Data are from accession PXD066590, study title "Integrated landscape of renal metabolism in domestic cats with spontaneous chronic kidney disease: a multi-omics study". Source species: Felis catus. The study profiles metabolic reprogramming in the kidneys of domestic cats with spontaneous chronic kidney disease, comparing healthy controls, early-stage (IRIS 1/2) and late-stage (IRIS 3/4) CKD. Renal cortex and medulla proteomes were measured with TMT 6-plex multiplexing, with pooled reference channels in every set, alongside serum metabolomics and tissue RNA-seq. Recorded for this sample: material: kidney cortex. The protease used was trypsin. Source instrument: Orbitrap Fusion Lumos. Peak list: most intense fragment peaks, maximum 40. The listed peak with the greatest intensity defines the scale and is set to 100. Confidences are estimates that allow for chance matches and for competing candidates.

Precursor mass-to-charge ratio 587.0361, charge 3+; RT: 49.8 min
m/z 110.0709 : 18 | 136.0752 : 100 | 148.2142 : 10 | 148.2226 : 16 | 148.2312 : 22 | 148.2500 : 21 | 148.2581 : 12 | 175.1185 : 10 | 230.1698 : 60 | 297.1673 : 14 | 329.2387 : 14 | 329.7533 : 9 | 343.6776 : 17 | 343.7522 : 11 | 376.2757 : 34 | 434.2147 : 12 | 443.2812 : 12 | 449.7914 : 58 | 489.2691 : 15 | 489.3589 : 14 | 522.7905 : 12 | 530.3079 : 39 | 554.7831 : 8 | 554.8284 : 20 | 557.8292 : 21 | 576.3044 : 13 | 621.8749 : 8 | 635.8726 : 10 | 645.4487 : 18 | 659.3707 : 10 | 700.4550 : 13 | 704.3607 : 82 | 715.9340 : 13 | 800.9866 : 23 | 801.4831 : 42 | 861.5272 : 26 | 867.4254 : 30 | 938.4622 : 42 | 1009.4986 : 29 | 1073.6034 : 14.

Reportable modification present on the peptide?
Yes, the peptide bears a TMT 6/10/11-plex tag on the N-terminus, a TMT 6/10/11-plex tag on K2, deamidation on N6 and a TMT 6/10/11-plex tag on K10.

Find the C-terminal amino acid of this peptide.
Lysine, i.e. K.

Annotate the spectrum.
376.28 [y1], 489.36 [y2], 645.45 [y4], 861.53 [y6], 1073.60 [y8], 715.93 [y9 2+], 329.24 [b1], 343.75 [b2 2+], 449.79 [b4 2+], 557.83 [b6 2+], 635.87 [b8 2+], 230.17 [whole tag]

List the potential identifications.
(tmt)-VK(tmt)PDTN(deam)GVIK(tmt)
Est. probability: 98%